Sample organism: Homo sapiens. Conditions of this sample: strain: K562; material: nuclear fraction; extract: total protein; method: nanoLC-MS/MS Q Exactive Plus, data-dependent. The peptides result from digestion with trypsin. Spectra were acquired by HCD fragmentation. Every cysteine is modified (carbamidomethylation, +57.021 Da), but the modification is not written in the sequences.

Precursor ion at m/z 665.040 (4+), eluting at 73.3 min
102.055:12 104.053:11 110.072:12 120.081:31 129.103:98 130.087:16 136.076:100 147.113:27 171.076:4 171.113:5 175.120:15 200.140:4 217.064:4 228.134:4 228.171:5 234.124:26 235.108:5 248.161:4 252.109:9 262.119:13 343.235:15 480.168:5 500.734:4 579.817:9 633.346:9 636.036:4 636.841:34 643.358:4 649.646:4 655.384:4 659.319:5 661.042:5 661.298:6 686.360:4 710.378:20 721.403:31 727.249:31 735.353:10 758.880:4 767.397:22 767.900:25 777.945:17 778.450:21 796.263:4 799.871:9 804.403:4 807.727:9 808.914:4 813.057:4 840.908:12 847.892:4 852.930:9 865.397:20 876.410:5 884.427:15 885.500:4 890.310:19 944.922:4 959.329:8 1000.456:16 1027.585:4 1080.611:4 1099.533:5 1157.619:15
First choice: GGHMDDGGYSM(+15.99)NFNMSSSRGPLPVK
Certainty: strong, 90%
PTMs: oxidation on M11
Explained intensity: 66%
Bonds covered: 11 of 24
Observed mass: 2656.131 Da
Order taken from the database: G1-H3, M4-G8, S16-L22, P23-V24
Matched peaks: 136.08 imm(Y), 129.10 y1-H2O, 636.84 y12++, 727.25 b8, 120.08 imm(F), 147.11 y1, 234.12 int(NF-CO), 767.90 y14++ iso1, 767.40 y14++, 710.38 y13++, 890.31 b9, 130.09 y1-NH3, 343.24 y3, 884.43 y16++, 262.12 int(NF), 840.91 y15++, 110.07 imm(H), 104.05 imm(M), 252.11 b3, 579.82 y11++, 959.33 b10-H2O, 228.17 y2-H2O, 480.17 b5-H2O, 808.91 y15-CH4SO++, 758.88 y14-NH3++, 1027.59 y10